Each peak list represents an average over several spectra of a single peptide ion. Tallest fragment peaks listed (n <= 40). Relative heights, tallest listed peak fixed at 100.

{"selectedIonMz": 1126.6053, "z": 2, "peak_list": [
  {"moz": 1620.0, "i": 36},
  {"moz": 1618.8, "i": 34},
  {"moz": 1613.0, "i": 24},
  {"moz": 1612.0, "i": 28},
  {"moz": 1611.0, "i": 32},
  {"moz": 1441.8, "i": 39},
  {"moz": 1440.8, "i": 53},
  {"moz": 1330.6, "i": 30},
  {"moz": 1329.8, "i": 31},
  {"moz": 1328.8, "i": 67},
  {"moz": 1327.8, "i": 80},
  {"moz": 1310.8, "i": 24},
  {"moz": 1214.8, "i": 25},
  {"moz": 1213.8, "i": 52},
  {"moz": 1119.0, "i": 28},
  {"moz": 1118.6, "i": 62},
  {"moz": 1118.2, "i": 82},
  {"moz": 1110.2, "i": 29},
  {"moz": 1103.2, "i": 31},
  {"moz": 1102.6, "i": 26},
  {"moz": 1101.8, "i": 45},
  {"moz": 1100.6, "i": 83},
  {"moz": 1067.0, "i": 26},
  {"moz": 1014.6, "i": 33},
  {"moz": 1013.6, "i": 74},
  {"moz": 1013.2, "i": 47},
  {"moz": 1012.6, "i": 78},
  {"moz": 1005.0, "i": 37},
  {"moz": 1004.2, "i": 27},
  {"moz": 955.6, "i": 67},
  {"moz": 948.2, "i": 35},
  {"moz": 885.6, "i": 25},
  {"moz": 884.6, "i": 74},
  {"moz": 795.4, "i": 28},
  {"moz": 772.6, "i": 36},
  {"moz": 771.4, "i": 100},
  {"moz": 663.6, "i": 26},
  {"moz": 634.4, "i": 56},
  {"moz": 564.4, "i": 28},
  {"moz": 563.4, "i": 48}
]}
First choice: IDDLNAGLLNLSELHAFQLR
Conf.: almost certain, 99%
Monoisotopic mass: 2251.1961 Da
Matched intensity: 56%
Cleavages seen: 10 of 19
Residues whose order the peaks leave open: I1-D2, D3-A6, G7-L8, S12-E13, F17-R20
Labelled peaks: {"771.4": "y6", "1100.6": "y9", "1327.8": "y11", "1012.6": "y18^2+", "884.6": "y7", "1328.8": "y11 isotope", "634.4": "y5", "1440.8": "y12", "1213.8": "y10", "563.4": "y4", "1441.8": "y12 isotope", "1620.0": "b15 isotope", "772.6": "y6 isotope", "1618.8": "b15", "1611.0": "y14", "795.4": "b8-17", "1612.0": "y14 isotope", "1214.8": "y10 isotope", "885.6": "y7 isotope", "1310.8": "y11-17"}

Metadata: Sample organism: Danio rerio. The spectra were recorded with CID fragmentation. Fragment m/z values are accurate only to about 0.5.